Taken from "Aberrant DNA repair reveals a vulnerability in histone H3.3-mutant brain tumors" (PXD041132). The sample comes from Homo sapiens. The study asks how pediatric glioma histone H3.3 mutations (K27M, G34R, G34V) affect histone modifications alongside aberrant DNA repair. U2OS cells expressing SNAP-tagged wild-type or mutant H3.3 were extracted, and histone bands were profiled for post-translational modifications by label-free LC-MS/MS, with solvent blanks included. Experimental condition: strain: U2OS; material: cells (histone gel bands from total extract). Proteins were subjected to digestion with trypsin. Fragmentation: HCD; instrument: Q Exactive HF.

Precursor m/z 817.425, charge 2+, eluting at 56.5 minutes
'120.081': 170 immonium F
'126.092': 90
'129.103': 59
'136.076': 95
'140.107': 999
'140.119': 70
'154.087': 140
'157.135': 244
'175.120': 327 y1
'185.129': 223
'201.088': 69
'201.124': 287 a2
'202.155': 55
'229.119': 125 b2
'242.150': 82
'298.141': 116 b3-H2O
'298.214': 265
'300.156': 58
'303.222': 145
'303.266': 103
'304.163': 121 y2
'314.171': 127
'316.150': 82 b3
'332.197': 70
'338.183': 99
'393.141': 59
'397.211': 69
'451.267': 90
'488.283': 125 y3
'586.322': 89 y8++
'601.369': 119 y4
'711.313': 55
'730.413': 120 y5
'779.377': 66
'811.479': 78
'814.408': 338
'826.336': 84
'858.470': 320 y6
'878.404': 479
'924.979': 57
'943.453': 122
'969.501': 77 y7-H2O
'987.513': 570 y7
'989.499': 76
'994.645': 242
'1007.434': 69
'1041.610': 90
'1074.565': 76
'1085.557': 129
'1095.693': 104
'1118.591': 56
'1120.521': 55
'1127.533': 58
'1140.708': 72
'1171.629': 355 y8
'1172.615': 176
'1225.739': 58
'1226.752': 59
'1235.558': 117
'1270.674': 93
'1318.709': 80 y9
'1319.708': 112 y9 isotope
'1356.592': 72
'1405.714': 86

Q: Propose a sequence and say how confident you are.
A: DLSFK[Propionyl]EQELK[Propionyl]ER
Assignment confidence: fairly confident

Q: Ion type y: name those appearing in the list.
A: y1, y2, y3, y4, y5, y6, y7, y8 and y9.